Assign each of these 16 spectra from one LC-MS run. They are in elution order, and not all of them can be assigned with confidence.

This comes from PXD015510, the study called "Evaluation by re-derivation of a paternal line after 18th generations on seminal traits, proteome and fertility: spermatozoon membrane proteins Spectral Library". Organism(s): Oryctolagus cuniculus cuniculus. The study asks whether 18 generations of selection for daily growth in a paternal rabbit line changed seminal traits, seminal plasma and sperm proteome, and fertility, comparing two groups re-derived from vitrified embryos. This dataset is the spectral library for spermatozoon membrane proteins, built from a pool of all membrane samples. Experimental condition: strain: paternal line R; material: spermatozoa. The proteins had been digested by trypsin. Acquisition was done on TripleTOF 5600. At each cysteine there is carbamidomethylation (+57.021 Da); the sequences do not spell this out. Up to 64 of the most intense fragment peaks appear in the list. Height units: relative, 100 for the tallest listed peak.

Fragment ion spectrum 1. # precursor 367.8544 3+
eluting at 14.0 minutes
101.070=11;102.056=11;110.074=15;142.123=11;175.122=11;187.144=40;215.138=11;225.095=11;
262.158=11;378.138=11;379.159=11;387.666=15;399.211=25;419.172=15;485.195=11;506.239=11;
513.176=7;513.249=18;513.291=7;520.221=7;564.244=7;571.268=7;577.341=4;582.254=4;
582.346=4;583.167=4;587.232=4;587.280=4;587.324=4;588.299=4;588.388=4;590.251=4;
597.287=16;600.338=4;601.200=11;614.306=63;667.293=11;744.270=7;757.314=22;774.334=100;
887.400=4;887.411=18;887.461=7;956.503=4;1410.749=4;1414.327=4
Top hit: LTLCTNHSR
How sure: 0.99
Other candidates: nothing close
Precursor mass error: +1.5 ppm; Protein: Jacalin-type lectin domain-containing protein (G1U8R8); Order not fixed by the main ion series: L1-T2, H7-S8
Fragment matches: y1 (175.122) | y3 (399.211) | y4 (513.249) | y5 (614.306) | y6 (774.334) | y6^2+ (387.666) | y7 (887.411) | b2 (215.138) | y6-17 (757.314) | y6-17^2+ (379.159) | a2 (187.144) | immonium H (110.074)

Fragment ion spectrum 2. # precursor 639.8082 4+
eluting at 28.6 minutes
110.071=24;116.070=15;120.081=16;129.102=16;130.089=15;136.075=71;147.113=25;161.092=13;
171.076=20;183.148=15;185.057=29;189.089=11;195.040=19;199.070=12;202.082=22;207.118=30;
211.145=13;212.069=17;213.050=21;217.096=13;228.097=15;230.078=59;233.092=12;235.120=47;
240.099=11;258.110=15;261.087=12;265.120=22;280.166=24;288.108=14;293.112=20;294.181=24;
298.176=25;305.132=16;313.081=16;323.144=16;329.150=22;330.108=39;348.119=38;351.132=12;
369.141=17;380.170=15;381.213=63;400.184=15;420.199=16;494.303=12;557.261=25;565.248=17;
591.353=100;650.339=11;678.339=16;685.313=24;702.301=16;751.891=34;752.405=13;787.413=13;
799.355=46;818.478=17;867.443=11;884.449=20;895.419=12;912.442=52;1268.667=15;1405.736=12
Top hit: DNYESTSASVPHGQHQNIPISFK
How sure: 0.90
Other candidates: nothing close
Precursor mass error: -0.2 ppm; Protein: Membrane spanning 4-domains A14 (MS4A14, G1T3K6); Order not fixed by the main ion series: D1-N2, Y3-V10, G13-Q16, N17-I18
Fragment matches: y1 (147.113) | y2 (294.181) | y3 (381.213) | y4 (494.303) | y5 (591.353) | y7 (818.478) | y11 (1268.667) | y12 (1405.736) | y13^2+ (751.891) | b2 (230.078) | y1-18 (129.102) | y1-17 (130.089) | b2-18 (212.069) | b2-17 (213.050) | a2 (202.082) | int PIS-18 (280.166) | int PIS (298.176) | int HQN (380.170) | int PHGQ (420.199) | int PHGQH (557.261) | int PHGQHQ (685.313) | immonium H (110.071) | immonium F (120.081) | immonium Y (136.075)

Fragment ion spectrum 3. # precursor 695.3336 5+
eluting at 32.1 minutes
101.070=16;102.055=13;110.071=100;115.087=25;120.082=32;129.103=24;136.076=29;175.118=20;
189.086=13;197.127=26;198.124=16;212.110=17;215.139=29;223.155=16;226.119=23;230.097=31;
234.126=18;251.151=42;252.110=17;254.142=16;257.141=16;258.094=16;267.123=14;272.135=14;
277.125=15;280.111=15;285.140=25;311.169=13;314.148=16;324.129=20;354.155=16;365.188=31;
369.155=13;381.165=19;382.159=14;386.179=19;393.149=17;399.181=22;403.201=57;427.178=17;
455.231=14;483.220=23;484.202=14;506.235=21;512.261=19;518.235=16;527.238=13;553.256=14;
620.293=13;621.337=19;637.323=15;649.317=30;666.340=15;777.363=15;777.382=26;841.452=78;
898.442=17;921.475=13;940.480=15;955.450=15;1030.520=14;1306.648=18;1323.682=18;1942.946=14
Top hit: LHNFHQLSAPQPCFTFSHPNRDPLIDNNR
How sure: 0.90
Other candidates: nothing close
Precursor mass error: -9.4 ppm; Protein: Protein arginine N-methyltransferase 5 (PRMT5, G1SGM2); Order not fixed by the main ion series: L1-H2, L7-Q11, P12-C13, T15-H18, P19-D22, P23-I25
Fragment matches: y1 (175.118) | y3 (403.201) | y4 (518.235) | y7 (841.452) | y11 (1323.682) | y15^2+ (898.442) | y16 (1942.946) | b2 (251.151) | b3 (365.188) | b4 (512.261) | b5 (649.317) | b6 (777.382) | b11^2+ (637.323) | y2-17 (272.135) | y3-17 (386.179) | y11-17 (1306.648) | b9-18 (1030.520) | a2 (223.155) | int PQ-28 (198.124) | int PQ (226.119) | int HN (252.110) | int FTFS (483.220) | int NFHQ (527.238) | immonium Q (101.070) | immonium H (110.071) | immonium F (120.082)

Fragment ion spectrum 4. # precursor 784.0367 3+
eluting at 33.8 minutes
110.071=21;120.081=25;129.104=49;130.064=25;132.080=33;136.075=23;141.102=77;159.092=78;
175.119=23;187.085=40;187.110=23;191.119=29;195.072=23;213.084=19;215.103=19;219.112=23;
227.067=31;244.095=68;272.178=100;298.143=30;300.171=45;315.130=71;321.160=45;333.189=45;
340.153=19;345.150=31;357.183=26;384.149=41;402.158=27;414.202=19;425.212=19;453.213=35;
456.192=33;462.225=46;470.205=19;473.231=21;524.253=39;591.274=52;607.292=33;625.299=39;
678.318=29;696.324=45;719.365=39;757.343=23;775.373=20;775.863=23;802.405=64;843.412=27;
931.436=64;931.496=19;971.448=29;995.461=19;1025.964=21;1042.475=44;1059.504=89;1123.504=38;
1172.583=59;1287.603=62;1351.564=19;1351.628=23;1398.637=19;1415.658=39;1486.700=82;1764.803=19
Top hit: LWGTQDVAQDIQEM(+15.99)KEESAR
How sure: 0.99
Other candidates: nothing close
Precursor mass error: -1.0 ppm; Order not fixed by the main ion series: L1-W2, G3-Q5, D6-V7, A8-Q9, D10-I11, E13-M14, S18-A19
Fragment matches: y1 (175.119) | y3 (333.189) | y4 (462.225) | y5 (591.274) | y6 (719.365) | y8 (995.461) | y9 (1123.504) | y11 (1351.628) | y13^2+ (775.863) | y15 (1764.803) | y18^2+ (1025.964) | b2 (300.171) | y7-64 (802.405) | y9-64 (1059.504) | a2 (272.178) | int AQD (315.130) | int QDVA (414.202) | immonium W (159.092)

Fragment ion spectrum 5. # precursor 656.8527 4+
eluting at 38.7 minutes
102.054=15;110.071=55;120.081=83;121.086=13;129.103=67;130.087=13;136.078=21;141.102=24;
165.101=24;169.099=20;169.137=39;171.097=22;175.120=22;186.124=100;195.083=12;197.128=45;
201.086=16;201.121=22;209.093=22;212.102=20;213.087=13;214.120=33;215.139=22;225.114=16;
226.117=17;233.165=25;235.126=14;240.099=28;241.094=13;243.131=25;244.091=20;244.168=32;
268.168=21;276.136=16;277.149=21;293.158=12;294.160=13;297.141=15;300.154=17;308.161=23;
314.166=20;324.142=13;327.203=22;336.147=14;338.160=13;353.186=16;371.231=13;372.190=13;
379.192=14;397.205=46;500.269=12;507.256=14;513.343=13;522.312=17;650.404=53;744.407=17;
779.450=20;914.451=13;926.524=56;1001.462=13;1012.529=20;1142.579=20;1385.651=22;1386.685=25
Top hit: NVLFQPVAELKNETDFEHRIPK
How sure: 0.90
Other candidates: nothing close
Precursor mass error: +2.2 ppm; Protein: ATP-dependent 6-phosphofructokinase, platelet type (PFKP, P47859); Order not fixed by the main ion series: N1-V2, F4-E13, T14-D15, R19-I20, P21-K22
Fragment matches: y2 (244.168) | y4 (513.343) | y5 (650.404) | y6 (779.450) | y7 (926.524) | y9 (1142.579) | b2 (214.120) | b3 (327.203) | y1-18 (129.103) | y1-17 (130.087) | b16-18^2+ (914.451) | a2 (186.124) | int PVA (268.168) | int VAE (300.154) | int ELK (371.231) | int KNE (372.190) | int PVAE (397.205) | immonium E (102.054) | immonium H (110.071) | immonium F (120.081) | immonium F isotope (121.086)

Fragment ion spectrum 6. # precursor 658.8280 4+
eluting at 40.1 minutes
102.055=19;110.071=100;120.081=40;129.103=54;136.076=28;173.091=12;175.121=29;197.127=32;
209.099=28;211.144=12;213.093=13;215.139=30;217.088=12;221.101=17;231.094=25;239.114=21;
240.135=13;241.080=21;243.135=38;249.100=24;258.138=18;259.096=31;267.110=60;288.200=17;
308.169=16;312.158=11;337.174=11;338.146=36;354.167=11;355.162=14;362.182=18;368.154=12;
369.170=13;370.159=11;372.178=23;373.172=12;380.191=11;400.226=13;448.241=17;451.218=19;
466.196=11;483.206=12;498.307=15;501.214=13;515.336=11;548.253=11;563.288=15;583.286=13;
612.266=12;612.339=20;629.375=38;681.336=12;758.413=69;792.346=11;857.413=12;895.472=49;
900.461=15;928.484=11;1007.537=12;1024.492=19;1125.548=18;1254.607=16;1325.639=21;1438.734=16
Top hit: KEELEEVAHELAETEHENNLLR
How sure: 0.99
Other candidates: nothing close
Precursor mass error: +2.0 ppm; Order not fixed by the main ion series: K1-V7, A8-E10, T14-E15, N19-L20
Fragment matches: y1 (175.121) | y2 (288.200) | y4 (515.336) | y5 (629.375) | y6 (758.413) | y7 (895.472) | y7^2+ (448.241) | y9 (1125.548) | y9^2+ (563.288) | y10 (1254.607) | y11 (1325.639) | y12 (1438.734) | b7 (857.413) | y4-17 (498.307) | y5-17 (612.339) | b2-18 (240.135) | b3-18 (369.170) | b3-17 (370.159) | b12-17^2+ (681.336) | int VAH (308.169) | int AHE (338.146) | int EEL-18 (354.167) | int HEL-18 (362.182) | int TEH (368.154) | int EEL (372.178) | int HEL (380.191) | immonium E (102.055) | immonium H (110.071)

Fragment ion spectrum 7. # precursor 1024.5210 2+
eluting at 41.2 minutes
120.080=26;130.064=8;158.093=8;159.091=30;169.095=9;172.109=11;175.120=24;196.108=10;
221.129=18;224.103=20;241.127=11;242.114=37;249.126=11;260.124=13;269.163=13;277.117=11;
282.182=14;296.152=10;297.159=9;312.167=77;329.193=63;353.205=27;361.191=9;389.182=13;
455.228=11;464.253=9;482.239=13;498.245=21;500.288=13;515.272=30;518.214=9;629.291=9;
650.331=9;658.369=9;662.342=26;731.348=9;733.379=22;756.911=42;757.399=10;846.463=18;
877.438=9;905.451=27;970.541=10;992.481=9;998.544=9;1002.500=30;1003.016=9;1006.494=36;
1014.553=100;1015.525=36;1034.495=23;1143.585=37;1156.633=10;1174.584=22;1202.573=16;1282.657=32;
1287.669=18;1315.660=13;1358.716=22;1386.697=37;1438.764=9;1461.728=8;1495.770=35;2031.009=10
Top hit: GTTFEGGVREPALAFWPGR
How sure: 0.99
Other candidates: nothing close
Precursor mass error: -0.1 ppm; Protein: Arylsulfatase A (ARSA, G1SUZ7); Order not fixed by the main ion series: G1-T3, F4-E5, G6-R9, P11-A12, P17-G18
Fragment matches: y1 (175.120) | y3 (329.193) | y4 (515.272) | y5 (662.342) | y6 (733.379) | y7 (846.463) | y9 (1014.553) | y10 (1143.585) | y14^2+ (756.911) | b3 (260.124) | b9 (905.451) | b10 (1034.495) | b12 (1202.573) | b13 (1315.660) | b14 (1386.697) | y1-17 (158.093) | y3-17 (312.167) | y4-17 (498.245) | y11-17 (1282.657) | y13-17 (1438.764) | y14-17 (1495.770) | b3-18 (242.114) | b4-18 (389.182) | b8-18 (731.348) | a10 (1006.494) | a12 (1174.584) | a13 (1287.669) | a14 (1358.716) | precursor-18^2+ (1015.525) | int TF-28 (221.129) | int TF (249.126) | int FE (277.117) | int PAL (282.182) | int PALAF (500.288) | immonium F (120.080) | immonium W (159.091)

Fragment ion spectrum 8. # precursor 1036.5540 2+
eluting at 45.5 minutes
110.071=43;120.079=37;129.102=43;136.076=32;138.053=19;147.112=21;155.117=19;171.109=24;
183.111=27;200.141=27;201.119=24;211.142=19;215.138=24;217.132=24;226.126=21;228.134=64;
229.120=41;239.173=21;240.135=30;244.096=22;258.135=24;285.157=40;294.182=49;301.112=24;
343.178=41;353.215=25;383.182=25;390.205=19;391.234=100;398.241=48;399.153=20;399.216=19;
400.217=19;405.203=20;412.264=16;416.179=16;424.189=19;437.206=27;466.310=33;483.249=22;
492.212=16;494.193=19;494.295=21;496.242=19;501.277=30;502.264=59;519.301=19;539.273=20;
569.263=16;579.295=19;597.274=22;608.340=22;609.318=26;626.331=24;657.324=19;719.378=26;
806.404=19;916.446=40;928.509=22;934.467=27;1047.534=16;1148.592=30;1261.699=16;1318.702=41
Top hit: LGLNLDQGLTIQSAEQPFK
How sure: 0.99
Other candidates: nothing close
Precursor mass error: -0.7 ppm; Protein: NADH dehydrogenase [ubiquinone] iron-sulfur protein 5 (NDUFS5, G1TXG9); Order not fixed by the main ion series: L1-N4, L5-Q7, A14-E15
Fragment matches: y1 (147.112) | y2 (294.182) | y3 (391.234) | y4 (519.301) | y6 (719.378) | y7 (806.404) | y8 (934.467) | y9 (1047.534) | y10 (1148.592) | y11 (1261.699) | y12 (1318.702) | b4 (398.241) | y1-18 (129.102) | y4-17 (502.264) | y8-18 (916.446) | b5-17 (494.295) | b6-18 (608.340) | b6-17 (609.318) | int GLN (285.157) | int QGLT (400.217) | int QSAE (416.179) | immonium F (120.079)

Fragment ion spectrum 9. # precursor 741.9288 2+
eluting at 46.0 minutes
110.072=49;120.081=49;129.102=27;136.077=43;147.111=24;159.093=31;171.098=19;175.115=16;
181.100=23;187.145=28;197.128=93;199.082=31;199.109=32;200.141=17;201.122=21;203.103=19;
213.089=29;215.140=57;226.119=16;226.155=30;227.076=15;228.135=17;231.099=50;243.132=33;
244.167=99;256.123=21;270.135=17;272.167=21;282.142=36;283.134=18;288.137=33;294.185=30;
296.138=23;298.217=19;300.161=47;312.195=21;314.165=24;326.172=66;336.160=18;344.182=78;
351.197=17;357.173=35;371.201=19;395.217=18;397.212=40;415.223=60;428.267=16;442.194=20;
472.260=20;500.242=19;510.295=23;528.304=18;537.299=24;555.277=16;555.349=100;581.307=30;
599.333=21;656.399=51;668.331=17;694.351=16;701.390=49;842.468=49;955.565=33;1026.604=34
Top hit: ITELALWTPTLPK
How sure: 0.99
Other candidates: nothing close
Precursor mass error: -4.3 ppm; Order not fixed by the main ion series: I1-T2, P9-L11
Fragment matches: y1 (147.111) | y2 (244.167) | y5 (555.349) | y6 (656.399) | y7 (842.468) | y8 (955.565) | y9 (1026.604) | b2 (215.140) | b3 (344.182) | b5 (528.304) | y1-18 (129.102) | y2-18 (226.155) | b2-18 (197.128) | b3-18 (326.172) | b5-18 (510.295) | a2 (187.145) | int PTL (312.195) | int TELA (415.223) | int ALWT (472.260) | immonium W (159.093)

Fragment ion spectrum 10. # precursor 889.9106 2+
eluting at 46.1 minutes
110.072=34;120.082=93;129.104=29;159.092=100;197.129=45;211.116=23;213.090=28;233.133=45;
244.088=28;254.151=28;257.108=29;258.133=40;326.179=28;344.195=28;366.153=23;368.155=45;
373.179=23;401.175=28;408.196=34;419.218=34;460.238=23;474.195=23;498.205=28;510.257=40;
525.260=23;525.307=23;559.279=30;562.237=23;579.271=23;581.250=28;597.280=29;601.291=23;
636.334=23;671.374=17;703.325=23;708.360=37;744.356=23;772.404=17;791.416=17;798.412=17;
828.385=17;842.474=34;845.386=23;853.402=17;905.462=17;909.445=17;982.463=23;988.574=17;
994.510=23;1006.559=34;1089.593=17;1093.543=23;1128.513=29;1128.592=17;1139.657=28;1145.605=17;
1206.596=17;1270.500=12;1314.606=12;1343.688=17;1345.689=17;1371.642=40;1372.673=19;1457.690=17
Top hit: M(+15.99)LFGWQQQFSSFEK
How sure: 0.90
Other candidates: nothing close
Precursor mass error: -3.8 ppm; Protein: Ribitol-5-phosphate transferase (FKTN, G1T219); Order not fixed by the main ion series: M1-F3, S11-K14
Fragment matches: y4 (510.257) | y5 (597.280) | y6 (744.356) | y9 (1128.513) | y10 (1314.606) | y11 (1371.642) | b3 (408.196) | y1-18 (129.104) | y5-18 (579.271) | y8-18 (982.463) | b2-64 (197.129) | b3-64 (344.195) | a2 (233.133) | immonium F (120.082) | immonium W (159.092)

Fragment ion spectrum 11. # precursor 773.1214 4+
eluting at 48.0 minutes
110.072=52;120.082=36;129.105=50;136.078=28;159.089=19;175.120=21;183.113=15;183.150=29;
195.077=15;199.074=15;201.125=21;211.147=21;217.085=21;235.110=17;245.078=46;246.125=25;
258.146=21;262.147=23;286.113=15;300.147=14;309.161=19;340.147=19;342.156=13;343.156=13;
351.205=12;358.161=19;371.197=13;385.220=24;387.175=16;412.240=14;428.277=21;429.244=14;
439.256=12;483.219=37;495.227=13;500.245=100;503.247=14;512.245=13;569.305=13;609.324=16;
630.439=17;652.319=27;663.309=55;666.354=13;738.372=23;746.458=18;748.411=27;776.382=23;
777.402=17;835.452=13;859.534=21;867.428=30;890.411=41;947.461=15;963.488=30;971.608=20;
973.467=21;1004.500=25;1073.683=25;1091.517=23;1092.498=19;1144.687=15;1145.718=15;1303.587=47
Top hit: RLDDYLNTPLLDEIDPDSHEEFTVSR
How sure: 0.90
Other candidates: nothing close
Precursor mass error: -2.0 ppm; Protein: Chloride intracellular channel protein (CLIC2, A0A5F9D128); Order not fixed by the main ion series: R1-D3, N7-D15, P16-D17, S18-H19, F22-V24
Fragment matches: y1 (175.120) | y2 (262.147) | y5 (609.324) | y6 (738.372) | y7 (867.428) | y9 (1091.517) | y11 (1303.587) | b3 (385.220) | b4 (500.245) | b5 (663.309) | b6 (776.382) | b4-17 (483.219) | b8-18 (973.467) | int LDE-18 (340.147) | int LDE (358.161) | int PLLD (439.256) | immonium H (110.072) | immonium F (120.082) | immonium Y (136.078)

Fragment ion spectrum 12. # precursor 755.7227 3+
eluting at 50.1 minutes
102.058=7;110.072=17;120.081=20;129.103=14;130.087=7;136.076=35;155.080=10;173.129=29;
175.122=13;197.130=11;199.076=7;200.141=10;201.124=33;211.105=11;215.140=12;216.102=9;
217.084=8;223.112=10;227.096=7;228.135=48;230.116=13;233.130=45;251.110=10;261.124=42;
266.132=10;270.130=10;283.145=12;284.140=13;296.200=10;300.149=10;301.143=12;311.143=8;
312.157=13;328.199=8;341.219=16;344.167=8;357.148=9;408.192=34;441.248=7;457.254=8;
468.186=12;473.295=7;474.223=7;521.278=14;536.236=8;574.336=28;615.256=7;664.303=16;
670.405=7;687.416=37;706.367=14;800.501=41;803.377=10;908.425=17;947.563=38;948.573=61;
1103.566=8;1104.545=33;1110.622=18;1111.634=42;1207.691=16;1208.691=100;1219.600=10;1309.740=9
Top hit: LNLLQSYLTDPVSDHQFFK
How sure: 0.90
Other candidates: nothing close
Precursor mass error: -0.6 ppm; Protein: Dynein axonemal heavy chain 12 (DNAH12, G1SRT4); Order not fixed by the main ion series: L1-N2, L4-D10, P11-V12, S13-D14, H15-Q16, F17-K19
Fragment matches: y3 (441.248) | y5 (706.367) | y7 (908.425) | y9 (1104.545) | b2 (228.135) | b3 (341.219) | y1-18 (129.103) | y1-17 (130.087) | y6-18 (803.377) | b2-17 (211.105) | a2 (200.141) | int DPV (312.157) | int SDHQ (468.186) | int PVSDHQ (664.303) | immonium H (110.072) | immonium F (120.081) | immonium Y (136.076)

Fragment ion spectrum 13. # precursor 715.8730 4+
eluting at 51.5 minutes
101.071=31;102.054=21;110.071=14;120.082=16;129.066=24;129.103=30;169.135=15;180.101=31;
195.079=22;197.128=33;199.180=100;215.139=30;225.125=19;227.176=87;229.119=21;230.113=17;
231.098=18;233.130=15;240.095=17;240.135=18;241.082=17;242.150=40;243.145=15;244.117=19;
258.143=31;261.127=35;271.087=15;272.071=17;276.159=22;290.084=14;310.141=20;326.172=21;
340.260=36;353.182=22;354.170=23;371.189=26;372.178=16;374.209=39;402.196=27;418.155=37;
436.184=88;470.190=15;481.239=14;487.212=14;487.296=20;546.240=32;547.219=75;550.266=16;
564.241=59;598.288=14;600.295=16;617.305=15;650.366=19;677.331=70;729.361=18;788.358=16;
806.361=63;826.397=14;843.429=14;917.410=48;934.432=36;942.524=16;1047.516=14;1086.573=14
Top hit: LLLM(+15.99)LQDKDKEVEELLQEIQCEK
How sure: 0.99
Other candidates: nothing close
Precursor mass error: +0.7 ppm; Order not fixed by the main ion series: L5-D9, K10-L15, E22-K23
Fragment matches: y2 (276.159) | y3 (436.184) | y4 (564.241) | y5 (677.331) | y6 (806.361) | y7 (934.432) | y8 (1047.516) | b2 (227.176) | b3 (340.260) | b4 (487.296) | b9 (1086.573) | y1-18 (129.103) | y2-18 (258.143) | y4-18 (546.240) | y4-17 (547.219) | y6-18 (788.358) | y7-17 (917.410) | a2 (199.180) | int EV (229.119) | int LQ (242.150) | int LM(+15.99) (261.127) | int CE-18 (272.071) | int CE (290.084) | int EEL (372.178) | int LLM(+15.99) (374.209) | int QDKD (487.212) | immonium Q (101.071) | immonium E (102.054)

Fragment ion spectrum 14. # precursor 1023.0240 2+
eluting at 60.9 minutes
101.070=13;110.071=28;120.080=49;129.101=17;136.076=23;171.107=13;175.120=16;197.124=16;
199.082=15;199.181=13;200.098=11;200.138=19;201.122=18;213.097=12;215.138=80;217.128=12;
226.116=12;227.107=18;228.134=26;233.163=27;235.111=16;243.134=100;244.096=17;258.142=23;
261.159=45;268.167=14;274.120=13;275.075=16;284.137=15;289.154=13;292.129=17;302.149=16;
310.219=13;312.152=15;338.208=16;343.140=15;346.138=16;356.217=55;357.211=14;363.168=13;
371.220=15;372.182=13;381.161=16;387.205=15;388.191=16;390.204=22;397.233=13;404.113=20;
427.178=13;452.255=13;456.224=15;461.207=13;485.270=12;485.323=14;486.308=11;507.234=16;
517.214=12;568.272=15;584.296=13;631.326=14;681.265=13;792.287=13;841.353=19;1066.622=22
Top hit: ELLIFLAQYLCNEYQK
How sure: 0.60
Other candidates: nothing close
Fragment matches: y6 (841.353) | b2 (243.134) | b3 (356.217) | y1-18 (129.101) | y2-17 (258.142) | b3-18 (338.208) | a2 (215.138) | int AQY (363.168) | immonium Q (101.070) | immonium F (120.080) | immonium Y (136.076)

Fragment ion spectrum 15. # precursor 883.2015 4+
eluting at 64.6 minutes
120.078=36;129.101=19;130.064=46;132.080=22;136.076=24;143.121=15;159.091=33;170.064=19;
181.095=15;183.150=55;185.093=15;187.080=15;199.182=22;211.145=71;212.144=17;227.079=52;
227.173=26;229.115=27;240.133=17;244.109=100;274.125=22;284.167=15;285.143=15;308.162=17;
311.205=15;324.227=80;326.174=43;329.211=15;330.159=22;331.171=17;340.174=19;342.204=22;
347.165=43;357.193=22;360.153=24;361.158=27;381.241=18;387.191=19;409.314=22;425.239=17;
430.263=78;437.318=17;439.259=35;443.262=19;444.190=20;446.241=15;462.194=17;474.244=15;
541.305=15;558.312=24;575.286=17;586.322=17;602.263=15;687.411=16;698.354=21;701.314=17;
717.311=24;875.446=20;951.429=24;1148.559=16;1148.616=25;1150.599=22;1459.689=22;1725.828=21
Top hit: IQDTCGIHNLHGIPGLIGAIVGAVTAAYASPDGDR
How sure: 0.60
Other candidates: nothing close
Fragment matches: y3 (347.165) | y4 (462.194) | y7 (717.311) | y9 (951.429) | b13 (1459.689) | y4-18 (444.190) | immonium Y (136.076)

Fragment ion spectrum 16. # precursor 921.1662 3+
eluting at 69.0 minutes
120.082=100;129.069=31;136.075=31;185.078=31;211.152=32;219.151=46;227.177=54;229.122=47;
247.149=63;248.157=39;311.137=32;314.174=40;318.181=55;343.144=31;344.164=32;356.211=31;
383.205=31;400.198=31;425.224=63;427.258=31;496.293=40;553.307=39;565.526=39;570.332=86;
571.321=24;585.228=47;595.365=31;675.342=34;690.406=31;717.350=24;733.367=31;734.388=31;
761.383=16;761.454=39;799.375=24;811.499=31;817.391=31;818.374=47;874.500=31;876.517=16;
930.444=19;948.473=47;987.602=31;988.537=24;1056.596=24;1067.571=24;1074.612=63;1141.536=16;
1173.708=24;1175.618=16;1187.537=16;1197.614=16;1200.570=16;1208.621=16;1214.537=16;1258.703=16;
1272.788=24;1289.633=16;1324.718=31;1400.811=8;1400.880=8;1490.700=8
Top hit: FVVDGDTTLIENGQVVSIIAELLSTK
How sure: 0.90
Other candidates: nothing close
Precursor mass error: -1.1 ppm; Protein: Unconventional myosin-Id (MYO1D, G1SVB5); Order not fixed by the main ion series: F1-V3, D4-L9, I10-G13, V16-S17, E21-S24, T25-K26
Fragment matches: y2 (248.157) | y6 (690.406) | y7 (761.454) | y9 (987.602) | y11 (1173.708) | y12 (1272.788) | y13 (1400.811) | y23^2+ (1208.621) | b9 (948.473) | y20-17^2+ (1056.596) | b9-18 (930.444) | a2 (219.151) | int IIAE (427.258) | immonium F (120.082)